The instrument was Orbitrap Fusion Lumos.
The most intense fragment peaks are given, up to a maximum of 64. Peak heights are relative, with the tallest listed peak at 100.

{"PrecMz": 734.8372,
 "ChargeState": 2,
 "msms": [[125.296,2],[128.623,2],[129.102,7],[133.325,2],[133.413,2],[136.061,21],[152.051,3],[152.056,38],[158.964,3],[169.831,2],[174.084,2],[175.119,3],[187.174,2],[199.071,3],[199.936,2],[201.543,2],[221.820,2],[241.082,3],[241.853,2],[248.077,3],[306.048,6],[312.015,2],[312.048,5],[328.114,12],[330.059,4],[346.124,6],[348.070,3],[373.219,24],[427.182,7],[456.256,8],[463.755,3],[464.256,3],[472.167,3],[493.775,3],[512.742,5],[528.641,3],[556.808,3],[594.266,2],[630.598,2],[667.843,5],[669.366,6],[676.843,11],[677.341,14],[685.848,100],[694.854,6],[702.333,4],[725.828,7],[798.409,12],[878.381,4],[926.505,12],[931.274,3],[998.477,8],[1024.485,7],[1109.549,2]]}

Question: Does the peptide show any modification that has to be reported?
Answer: Yes, the peptide has acetylation on the N-terminus and phosphorylation on T9.

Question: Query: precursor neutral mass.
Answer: Subtract 1.00728 from the m/z and multiply the result by 2: 1467.660 Da.

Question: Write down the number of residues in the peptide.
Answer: Length: 12 residues.

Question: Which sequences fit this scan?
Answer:
  [Acetyl]-SESVKENVT[Phospho]PTR (very high)

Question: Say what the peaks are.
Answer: 175.119 [y1] | 241.082 [b2-H2O] | 328.114 [b3-H2O] | 346.124 [b3] | 373.219 [y3] | 427.182 [b4-H2O] | 456.256 [y4-H3PO4] | 463.755 [y8-H3PO4(2+)] | 464.256 [y8-H3PO4(2+) M+1] | 512.742 [y8(2+)] | 556.808 [y10-H3PO4(2+)] | 669.366 [y6-H3PO4] | 685.848 [prec-H3PO4(2+)] | 702.333 [b6] | 725.828 [prec-H2O(2+)] | 798.409 [y7-H3PO4] | 878.381 [y7-H2O] | 926.505 [y8-H3PO4] | 998.477 [b9-H3PO4] | 1024.485 [y8]

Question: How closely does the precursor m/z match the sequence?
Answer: theoretical_mz=734.8376; error=-0.5 ppm.

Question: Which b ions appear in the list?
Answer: b3 and b6.